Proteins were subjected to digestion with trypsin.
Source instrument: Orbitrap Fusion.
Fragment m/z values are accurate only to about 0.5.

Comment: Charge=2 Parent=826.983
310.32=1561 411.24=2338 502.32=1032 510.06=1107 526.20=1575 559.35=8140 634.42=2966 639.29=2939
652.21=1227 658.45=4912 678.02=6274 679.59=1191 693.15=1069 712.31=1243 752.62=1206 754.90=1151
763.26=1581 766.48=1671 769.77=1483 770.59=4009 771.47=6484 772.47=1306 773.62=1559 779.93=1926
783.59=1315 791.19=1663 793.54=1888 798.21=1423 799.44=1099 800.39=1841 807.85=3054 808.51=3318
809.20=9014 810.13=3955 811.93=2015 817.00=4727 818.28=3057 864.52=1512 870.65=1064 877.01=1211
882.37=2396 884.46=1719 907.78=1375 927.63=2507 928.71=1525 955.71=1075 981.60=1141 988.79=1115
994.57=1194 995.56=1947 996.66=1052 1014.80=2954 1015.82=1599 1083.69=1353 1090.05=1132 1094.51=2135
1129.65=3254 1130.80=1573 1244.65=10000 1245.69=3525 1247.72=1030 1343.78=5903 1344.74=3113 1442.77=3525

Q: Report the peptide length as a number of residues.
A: 16 residues in total.

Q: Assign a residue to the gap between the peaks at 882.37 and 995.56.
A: The distance between the peaks is 113.19, which fits the residue mass of leucine or isoleucine (L/I), 113.08.

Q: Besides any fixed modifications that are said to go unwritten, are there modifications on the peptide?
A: No, none to report.

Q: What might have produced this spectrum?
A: LPVVDDSGVLVGLLTR
Chance of being right: 99%

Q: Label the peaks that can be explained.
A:
1244.65 → y12
559.35 → y5
771.47 → y7
1343.78 → y13
658.45 → y6
770.59 → y15 2+
1245.69 → y12 M+1
1442.77 → y14
1129.65 → y11
1344.74 → y13 M+1
818.28 → precursor-H2O 2+
639.29 → b6
927.63 → y9
882.37 → b9
1094.51 → b11
995.56 → b10
1130.80 → y11 M+1
310.32 → b3
928.71 → y9 M+1
864.52 → b9-H2O
772.47 → y7 M+1
870.65 → y8
996.66 → b10 M+1
502.32 → y4

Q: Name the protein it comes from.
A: CBS domain-containing protein (KP509_19G055500, A0A8T2SMA7), residues 222 to 237.

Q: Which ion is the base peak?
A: Ion: y12. m/z: 1244.65. Corresponds to the last 12 residues (DDSGVLVGLLTR), charge 1+.